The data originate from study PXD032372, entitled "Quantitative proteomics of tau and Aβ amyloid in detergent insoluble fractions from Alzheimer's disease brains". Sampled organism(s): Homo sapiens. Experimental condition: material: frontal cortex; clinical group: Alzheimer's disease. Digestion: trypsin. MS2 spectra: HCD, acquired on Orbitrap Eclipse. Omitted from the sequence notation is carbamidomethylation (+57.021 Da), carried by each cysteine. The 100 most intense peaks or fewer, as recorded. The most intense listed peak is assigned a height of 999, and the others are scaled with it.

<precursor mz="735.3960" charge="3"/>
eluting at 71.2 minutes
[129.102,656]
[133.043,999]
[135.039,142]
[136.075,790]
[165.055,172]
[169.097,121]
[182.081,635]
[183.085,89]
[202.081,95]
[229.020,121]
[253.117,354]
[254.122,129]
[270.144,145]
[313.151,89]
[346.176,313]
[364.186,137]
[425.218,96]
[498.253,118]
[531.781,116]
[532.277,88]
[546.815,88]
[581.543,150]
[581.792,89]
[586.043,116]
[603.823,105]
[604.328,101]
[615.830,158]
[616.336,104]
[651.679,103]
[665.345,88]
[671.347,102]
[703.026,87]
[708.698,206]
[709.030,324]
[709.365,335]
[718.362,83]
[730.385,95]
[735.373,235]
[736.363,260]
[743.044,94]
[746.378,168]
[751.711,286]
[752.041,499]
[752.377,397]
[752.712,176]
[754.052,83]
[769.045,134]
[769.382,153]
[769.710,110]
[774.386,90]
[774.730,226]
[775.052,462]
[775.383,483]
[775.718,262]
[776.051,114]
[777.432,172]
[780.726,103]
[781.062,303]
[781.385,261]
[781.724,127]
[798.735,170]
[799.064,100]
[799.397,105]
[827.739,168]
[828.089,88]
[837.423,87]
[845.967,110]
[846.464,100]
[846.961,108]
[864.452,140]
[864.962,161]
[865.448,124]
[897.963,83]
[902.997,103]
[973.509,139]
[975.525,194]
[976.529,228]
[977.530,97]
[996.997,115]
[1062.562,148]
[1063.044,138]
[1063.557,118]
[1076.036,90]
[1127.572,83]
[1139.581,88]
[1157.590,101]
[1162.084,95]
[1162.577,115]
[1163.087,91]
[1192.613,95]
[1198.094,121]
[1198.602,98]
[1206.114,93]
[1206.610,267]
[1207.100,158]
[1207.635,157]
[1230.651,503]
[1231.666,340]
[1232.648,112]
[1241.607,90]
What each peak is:
- 777.432: y7+
- 975.525: y9+ +PT
- 1062.562: y10+ +S
- 531.781: y10++
- 1230.651: y12+ +PA
- 615.830: y12++
- 864.452: y17++
- 364.186: b3+ +LSY
- 671.347: y13-H2O++
- 346.176: b3-H2O+
- 270.144: PAT internal
- 498.253: PATVE internal
- 136.075: imm. Y
- 616.336: y12++ 13C
- 976.529: y9+ 13C
- 977.530: y9+ 13C2
- 1063.557: y10+ 13C
Candidates, best first: {"LSYLPATVEPASPTPAHSLPR": 0.90}
Mods: none; Molecular formula: C100H158N26O30; Precursor mass error: +1.1 ppm; Explained intensity: 19%; Bonds covered: 6 of 20; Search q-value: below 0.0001; Neutral mass: 2203.166 Da; Order taken from the database: L1-Y3, P5-E9, P10-A11, P13-T14, P15-R21